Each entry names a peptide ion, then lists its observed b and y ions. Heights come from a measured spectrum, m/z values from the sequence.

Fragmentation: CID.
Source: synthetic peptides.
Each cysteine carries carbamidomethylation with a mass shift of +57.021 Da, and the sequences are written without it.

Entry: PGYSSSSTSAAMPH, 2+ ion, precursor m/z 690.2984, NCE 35
<peaks>
253.130 Th, 76 y2+
318.145 Th, 7 b3+
384.170 Th, 15 y3+
401.182 Th, 2 y8++
405.177 Th, 11 b4+
455.207 Th, 16 y4+
488.214 Th, 2 y10++
492.209 Th, 10 b5+
526.244 Th, 16 y5+
531.730 Th, 4 y11++
579.241 Th, 9 b6+
613.276 Th, 48 y6+
641.772 Th, 15 y13++
666.273 Th, 20 b7+
714.324 Th, 17 y7+
767.321 Th, 4 b8+
801.356 Th, 32 y8+
854.353 Th, 11 b9+
888.388 Th, 32 y9+
925.390 Th, 13 b10+
975.420 Th, 28 y10+
996.427 Th, 32 b11+
1062.452 Th, 25 y11+
1127.467 Th, 100 b12+
1224.520 Th, 35 b13+
1225.515 Th, 22 y12+
1282.537 Th, 2 y13+
</peaks>

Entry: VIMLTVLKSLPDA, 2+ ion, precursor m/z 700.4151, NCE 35
<peaks>
213.160 Th, 4 b2+
302.135 Th, 56 y3+
344.200 Th, 4 b3+
415.219 Th, 7 y4+
457.284 Th, 4 b4+
502.251 Th, 6 y5+
558.332 Th, 6 b5+
594.339 Th, 6 y11++
598.378 Th, 6 b11++
630.346 Th, 20 y6+
650.881 Th, 11 y12++
655.891 Th, 7 b12++
657.400 Th, 19 b6+
743.430 Th, 28 y7+
770.484 Th, 11 b7+
842.498 Th, 7 y8+
898.579 Th, 9 b8+
943.546 Th, 11 y9+
985.611 Th, 9 b9+
1056.630 Th, 4 y10+
1098.696 Th, 100 b10+
1187.670 Th, 4 y11+
</peaks>

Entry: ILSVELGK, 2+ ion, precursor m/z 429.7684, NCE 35
<peaks>
227.175 Th, 31 b2+
314.207 Th, 2 b3+
317.218 Th, 1 y3+
446.261 Th, 2 y4+
545.329 Th, 4 y5+
632.361 Th, 100 y6+
745.445 Th, 6 y7+
</peaks>

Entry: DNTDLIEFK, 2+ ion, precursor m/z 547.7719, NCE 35
<peaks>
230.077 Th, 41 b2+
268.658 Th, 1 y4++
294.181 Th, 49 y2+
331.125 Th, 18 b3+
423.224 Th, 84 y3+
433.237 Th, 4 y7++
446.152 Th, 15 b4+
490.258 Th, 6 y8++
536.308 Th, 50 y4+
559.236 Th, 18 b5+
649.392 Th, 33 y5+
672.320 Th, 39 b6+
764.419 Th, 71 y6+
801.362 Th, 21 b7+
865.467 Th, 100 y7+
948.431 Th, 10 b8+
</peaks>

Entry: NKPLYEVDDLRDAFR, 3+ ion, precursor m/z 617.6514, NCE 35
<peaks>
243.145 Th, 2 b2+
389.222 Th, 13 y6++
393.224 Th, 2 y3+
446.735 Th, 2 y7++
553.783 Th, 3 y9++
699.836 Th, 4 y11++
729.865 Th, 1 b12++
756.378 Th, 2 y12++
804.904 Th, 100 y13++
1074.510 Th, 2 b9+
</peaks>

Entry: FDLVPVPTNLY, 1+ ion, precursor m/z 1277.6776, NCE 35
<peaks>
409.208 Th, 3 y3+
475.255 Th, 1 b4+
572.308 Th, 3 b5+
607.309 Th, 100 y5+
671.376 Th, 9 b6+
768.429 Th, 2 b7+
803.430 Th, 58 y7+
869.477 Th, 5 b8+
902.498 Th, 1 y8+
983.520 Th, 11 b9+
1015.582 Th, 2 y9+
1096.604 Th, 70 b10+
</peaks>

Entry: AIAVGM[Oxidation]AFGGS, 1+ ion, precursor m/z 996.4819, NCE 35
<peaks>
367.161 Th, 3 y4+
438.198 Th, 2 y5+
559.291 Th, 10 b6+
585.234 Th, 11 y6+
630.328 Th, 34 b7+
642.255 Th, 34 y7+
741.324 Th, 47 y8+
777.396 Th, 91 b8+
812.361 Th, 56 y9+
834.418 Th, 40 b9+
891.439 Th, 100 b10+
925.445 Th, 2 y10+
</peaks>

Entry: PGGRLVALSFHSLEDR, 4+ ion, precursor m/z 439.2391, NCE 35
<peaks>
155.081 Th, 1 b2+
175.119 Th, 14 y1+
184.606 Th, 11 b4++
241.148 Th, 2 b5++
290.146 Th, 27 y2+
310.156 Th, 1 y5++
326.200 Th, 22 b7++
368.204 Th, 3 b4+
368.521 Th, 6 y9+++
378.685 Th, 5 y6++
379.217 Th, 55 b11+++
382.742 Th, 8 b8++
408.228 Th, 33 b12+++
419.188 Th, 16 y3+
425.223 Th, 4 y11+++
426.259 Th, 10 b9++
445.923 Th, 2 b13+++
452.220 Th, 1 y7++
481.288 Th, 1 b5+
488.937 Th, 20 b14+++
495.736 Th, 7 y8++
499.793 Th, 6 b10++
514.951 Th, 1 y13+++
527.279 Th, 37 b15+++
532.273 Th, 15 y4+
533.958 Th, 12 y14+++
552.278 Th, 5 y9++
552.965 Th, 100 y15+++
568.322 Th, 4 b11++
580.357 Th, 7 b6+
587.796 Th, 9 y10++
611.838 Th, 2 b12++
619.305 Th, 38 y5+
651.394 Th, 4 b7+
668.380 Th, 1 b13++
693.872 Th, 1 y12++
732.902 Th, 4 b14++
756.363 Th, 1 y6+
764.478 Th, 1 b8+
851.510 Th, 4 b9+
</peaks>

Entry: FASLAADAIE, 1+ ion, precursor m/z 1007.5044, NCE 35
<peaks>
490.266 Th, 4 b5+
518.246 Th, 2 y5+
561.303 Th, 4 b6+
589.283 Th, 4 y6+
676.330 Th, 14 b7+
702.367 Th, 6 y7+
747.367 Th, 52 b8+
789.399 Th, 20 y8+
860.451 Th, 100 b9+
</peaks>

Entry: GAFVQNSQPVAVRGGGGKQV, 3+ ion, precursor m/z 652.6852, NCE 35
<peaks>
276.134 Th, 10 b3+
375.203 Th, 11 b4+
379.717 Th, 2 y8++
429.251 Th, 4 y9++
464.770 Th, 5 y10++
503.261 Th, 5 b5+
562.830 Th, 30 y12++
602.326 Th, 2 y7+
617.304 Th, 3 b6+
626.860 Th, 7 y13++
670.376 Th, 14 y14++
704.336 Th, 2 b7+
727.397 Th, 60 y15++
791.426 Th, 100 y16++
832.395 Th, 7 b8+
840.961 Th, 35 y17++
855.955 Th, 2 b18++
857.495 Th, 1 y9+
914.495 Th, 5 y18++
1028.516 Th, 1 b10+
</peaks>

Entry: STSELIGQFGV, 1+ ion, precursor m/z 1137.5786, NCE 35
<peaks>
450.235 Th, 3 y4+
507.256 Th, 7 y5+
518.246 Th, 7 b5+
620.340 Th, 19 y6+
631.330 Th, 23 b6+
688.351 Th, 7 b7+
733.424 Th, 13 y7+
816.410 Th, 29 b8+
862.467 Th, 3 y8+
949.499 Th, 9 y9+
963.478 Th, 100 b9+
1020.500 Th, 23 b10+
</peaks>

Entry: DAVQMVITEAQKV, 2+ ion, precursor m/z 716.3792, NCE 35
<peaks>
246.181 Th, 20 y2+
286.140 Th, 10 b3+
374.240 Th, 7 y3+
414.198 Th, 8 b4+
445.277 Th, 25 y4+
509.784 Th, 1 y9++
545.239 Th, 27 b5+
574.320 Th, 54 y5+
623.347 Th, 13 y11++
644.307 Th, 97 b6+
657.840 Th, 55 b12++
658.866 Th, 53 y12++
675.367 Th, 56 y6+
757.391 Th, 100 b7+
788.451 Th, 54 y7+
858.439 Th, 42 b8+
887.520 Th, 33 y8+
987.482 Th, 28 b9+
1018.560 Th, 22 y9+
1058.519 Th, 40 b10+
1146.619 Th, 15 y10+
1186.577 Th, 53 b11+
1314.672 Th, 6 b12+
</peaks>

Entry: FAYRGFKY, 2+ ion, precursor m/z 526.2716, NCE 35
<peaks>
182.081 Th, 23 y1+
219.113 Th, 22 b2+
310.176 Th, 12 y2+
371.687 Th, 3 b6++
382.176 Th, 2 b3+
417.219 Th, 10 y6++
435.735 Th, 86 b7++
452.737 Th, 14 y7++
457.245 Th, 3 y3+
514.266 Th, 4 y4+
538.277 Th, 10 b4+
595.299 Th, 9 b5+
670.367 Th, 8 y5+
742.367 Th, 100 b6+
833.430 Th, 25 y6+
870.462 Th, 65 b7+
904.468 Th, 5 y7+
</peaks>

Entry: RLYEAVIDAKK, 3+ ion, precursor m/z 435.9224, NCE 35
<peaks>
147.113 Th, 5 y1+
173.626 Th, 5 y3++
231.140 Th, 1 y4++
270.192 Th, 4 b2+
275.208 Th, 3 y2+
281.653 Th, 3 b4++
287.682 Th, 40 y5++
317.171 Th, 8 b5++
337.216 Th, 17 y6++
346.245 Th, 13 y3+
366.706 Th, 5 b6++
372.734 Th, 13 y7++
423.248 Th, 8 b7++
461.272 Th, 67 y4+
480.761 Th, 2 b8++
562.298 Th, 31 b4+
574.356 Th, 100 y5+
575.329 Th, 28 y10++
580.327 Th, 2 b10++
633.336 Th, 94 b5+
673.424 Th, 14 y6+
732.404 Th, 52 b6+
744.461 Th, 3 y7+
845.488 Th, 1 b7+
960.515 Th, 2 b8+
1031.552 Th, 2 b9+
</peaks>